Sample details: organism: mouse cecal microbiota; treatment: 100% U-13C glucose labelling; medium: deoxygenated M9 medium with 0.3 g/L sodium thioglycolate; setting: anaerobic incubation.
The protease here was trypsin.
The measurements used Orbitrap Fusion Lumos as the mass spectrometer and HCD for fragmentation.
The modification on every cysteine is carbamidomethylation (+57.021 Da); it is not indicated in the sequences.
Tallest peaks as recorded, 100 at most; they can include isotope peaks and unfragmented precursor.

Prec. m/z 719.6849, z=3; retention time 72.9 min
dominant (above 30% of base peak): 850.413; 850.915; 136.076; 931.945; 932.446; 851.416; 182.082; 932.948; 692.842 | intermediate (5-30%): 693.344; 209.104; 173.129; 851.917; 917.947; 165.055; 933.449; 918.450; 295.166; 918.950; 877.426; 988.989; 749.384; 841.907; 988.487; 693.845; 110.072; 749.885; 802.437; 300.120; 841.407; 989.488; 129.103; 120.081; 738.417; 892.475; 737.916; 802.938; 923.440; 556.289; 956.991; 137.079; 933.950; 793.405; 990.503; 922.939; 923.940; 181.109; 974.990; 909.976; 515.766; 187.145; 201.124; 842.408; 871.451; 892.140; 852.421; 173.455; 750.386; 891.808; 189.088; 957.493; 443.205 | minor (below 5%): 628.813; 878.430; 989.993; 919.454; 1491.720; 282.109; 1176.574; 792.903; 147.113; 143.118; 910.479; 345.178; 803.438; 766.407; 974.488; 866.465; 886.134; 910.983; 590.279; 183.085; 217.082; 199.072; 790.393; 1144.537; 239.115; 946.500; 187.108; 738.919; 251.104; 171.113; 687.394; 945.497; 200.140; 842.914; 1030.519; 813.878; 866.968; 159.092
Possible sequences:
#1 HASFIGNFRPEQISDYLY - 0.99
Mods: none | Precursor error: +0.1 ppm | Matched intensity: 73% | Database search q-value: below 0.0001 | Observed mass: 2156.033 Da
Interpreted peaks: 110.072 [Imm-H], 120.081 [Imm-F], 136.076 [Imm-Y], 137.079 [Imm-Y isotope], 143.118 [internal IG-CO], 171.113 [internal IG], 173.129 [internal IS-CO], 181.109 [a2], 182.082 [y1], 183.085 [y1 isotope], 201.124 [internal IS], 209.104 [b2], 295.166 [y2], 443.205 [b4], 515.766 [b9++], 556.289 [b5], 628.813 [b11++], 692.842 [b12++], 693.344 [b12++ isotope], 693.845 [b12++ 2nd isotope], 749.384 [b13++], 749.885 [b13++ isotope], 750.386 [b13++ 2nd isotope], 792.903 [b14++], 793.405 [b14++ isotope], 841.407 [b15-H2O++], 841.907 [b15-NH3++], 842.408 [b15-NH3++ isotope], 842.914 [b15-NH3++ 2nd isotope], 850.413 [b15++], 850.915 [b15++ isotope], 851.416 [b15++ 2nd isotope], 851.917 [b15++ 3rd isotope], 922.939 [b16-H2O++], 923.440 [b16-H2O++ isotope], 923.940 [b16-H2O++ 2nd isotope], 931.945 [b16++], 932.446 [b16++ isotope], 932.948 [b16++ 2nd isotope], 933.449 [b16++ 3rd isotope], 988.487 [b17++], 988.989 [b17++ isotope], 989.488 [b17++ 2nd isotope], 989.993 [b17++ 3rd isotope], 1030.519 [b9]